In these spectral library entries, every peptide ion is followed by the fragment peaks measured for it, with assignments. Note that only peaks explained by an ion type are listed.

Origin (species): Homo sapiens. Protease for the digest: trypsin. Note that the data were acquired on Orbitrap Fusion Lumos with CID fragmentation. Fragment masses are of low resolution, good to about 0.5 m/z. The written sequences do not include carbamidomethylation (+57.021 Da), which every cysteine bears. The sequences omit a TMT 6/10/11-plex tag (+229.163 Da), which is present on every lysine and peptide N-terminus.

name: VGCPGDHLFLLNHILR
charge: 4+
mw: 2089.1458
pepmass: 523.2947
mz: [269.9,288.2,327.0,401.3,402.3,426.2,476.9,513.5,533.5,538.4,539.4,546.4,547.4,564.3,569.8,607.2,652.5,663.7,720.3,777.3,815.5,816.4]
intensity: [31,34,14,52,15,38,61,22,22,29,11,36,13,62,9,56,21,100,37,60,26,15]
assignment: ["y(4)++","y(2)+","y(5)++","y(3)+","y(3)+ 13C","y(10)+++","b(7)++","y(8)++","b(8)++","y(4)+","y(4)+ 13C","b(3)+","b(3)+ 13C","b(13)+++","y(9)++","b(9)++","y(5)+","b(10)++","b(11)++","b(12)++","b(6)+","b(6)+ 13C"]
Certainty: 99%